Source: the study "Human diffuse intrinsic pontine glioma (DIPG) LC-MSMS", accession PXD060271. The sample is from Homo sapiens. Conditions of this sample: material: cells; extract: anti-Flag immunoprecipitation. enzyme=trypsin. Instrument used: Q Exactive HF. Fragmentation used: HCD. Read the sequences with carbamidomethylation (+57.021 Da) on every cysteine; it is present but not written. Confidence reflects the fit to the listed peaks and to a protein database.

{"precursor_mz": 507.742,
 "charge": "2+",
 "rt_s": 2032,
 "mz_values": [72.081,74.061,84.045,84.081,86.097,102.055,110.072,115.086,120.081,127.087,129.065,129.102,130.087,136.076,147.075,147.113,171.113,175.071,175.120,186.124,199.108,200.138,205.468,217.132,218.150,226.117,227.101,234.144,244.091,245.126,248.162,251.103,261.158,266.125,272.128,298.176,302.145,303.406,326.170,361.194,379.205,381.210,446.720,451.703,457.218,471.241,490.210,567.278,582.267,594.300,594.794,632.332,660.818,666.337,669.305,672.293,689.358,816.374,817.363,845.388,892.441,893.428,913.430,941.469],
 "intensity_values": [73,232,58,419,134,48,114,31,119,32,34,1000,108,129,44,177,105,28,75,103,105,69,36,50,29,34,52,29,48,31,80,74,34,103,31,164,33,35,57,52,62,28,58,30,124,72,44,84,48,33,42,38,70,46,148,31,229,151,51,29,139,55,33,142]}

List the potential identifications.
TPFSSSSSSK
Est. probability: 99%

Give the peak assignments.
- 74.061: a1+
- 84.081: imm K-NH3
- 120.081: imm F
- 129.102: y1-H2O+
- 130.087: y1-NH3+
- 147.113: y1+
- 171.113: a2+
- 199.108: b2+
- 234.144: y2+
- 457.218: y9++
- 582.267: y6+
- 669.305: y7+
- 816.374: y8+
- 913.430: y9+